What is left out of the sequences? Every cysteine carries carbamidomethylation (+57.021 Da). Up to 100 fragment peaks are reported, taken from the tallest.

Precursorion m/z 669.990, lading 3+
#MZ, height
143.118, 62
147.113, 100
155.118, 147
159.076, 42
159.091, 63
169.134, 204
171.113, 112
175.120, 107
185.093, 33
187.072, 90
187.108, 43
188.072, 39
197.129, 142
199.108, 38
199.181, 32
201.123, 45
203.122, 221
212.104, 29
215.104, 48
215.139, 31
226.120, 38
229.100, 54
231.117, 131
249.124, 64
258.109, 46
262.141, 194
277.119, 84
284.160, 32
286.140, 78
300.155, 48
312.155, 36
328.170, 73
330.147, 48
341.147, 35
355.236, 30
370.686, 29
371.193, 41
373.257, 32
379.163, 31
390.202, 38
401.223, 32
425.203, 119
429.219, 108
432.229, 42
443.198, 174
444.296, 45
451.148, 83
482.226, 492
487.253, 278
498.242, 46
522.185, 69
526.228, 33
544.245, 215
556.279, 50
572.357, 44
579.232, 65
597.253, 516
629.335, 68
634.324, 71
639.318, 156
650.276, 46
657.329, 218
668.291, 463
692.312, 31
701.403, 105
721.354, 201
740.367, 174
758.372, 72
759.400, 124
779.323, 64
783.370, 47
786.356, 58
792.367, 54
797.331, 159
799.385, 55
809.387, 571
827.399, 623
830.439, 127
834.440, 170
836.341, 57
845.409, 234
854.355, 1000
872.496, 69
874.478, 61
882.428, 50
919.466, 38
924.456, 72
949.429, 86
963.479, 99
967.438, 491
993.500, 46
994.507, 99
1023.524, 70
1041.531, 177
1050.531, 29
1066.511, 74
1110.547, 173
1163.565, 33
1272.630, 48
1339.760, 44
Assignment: TPMVDLTSPVLGEAN[Deamidated]GYDK, probability 99%
Mods: deamidation on N15
Formula: C87H138N20O32S
Matched intensity: 67%
Precursor neutral mass: 2006.948 Da
Assignments:
y1	147.113
y2	262.141
y3	425.203
y4	482.226
y5	597.253
y6	668.291
y7	797.331
y8	854.355
y9	967.438
y10	1066.511
y11	1163.565
b2	199.108
b3	330.147
b4	429.219
b5	544.245
b6	657.329
b7	758.372
b8	845.409
b10	1041.531
y6-H2O	650.276
y7-H2O	779.323
y8-H2O	836.341
y9-H2O	949.429
b6-H2O	639.318
b7-H2O	740.367
b8-H2O	827.399
b9-H2O	924.456
b10-H2O	1023.524
a2	171.113
a4	401.223
a6	629.335
internal-GE-CO	159.076
internal-PV-CO	169.134
internal-SP	185.093
internal-GE	187.072
internal-VD-CO	187.108
internal-PV	197.129
internal-MV-CO	203.122
internal-VD	215.104
internal-LT	215.139
internal-PM	229.100
internal-MV	231.117
internal-GEA	258.109
internal-SPV	284.160
internal-TSP	286.140
internal-LGE	300.155
internal-PMV	328.170
internal-LGEA	371.193
internal-PMVD	443.198
internal-N[Deamidated]GYD	451.148
internal-PMVDL	556.279

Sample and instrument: Species of origin: Streptomyces rimosus subsp. rimosus. Experimental condition: material: cells. The digesting enzyme was trypsin. Acquisition instrument: Q Exactive HF. Peaks come from MaxQuant's processed lists, in which most multiply charged fragments are given as 1+.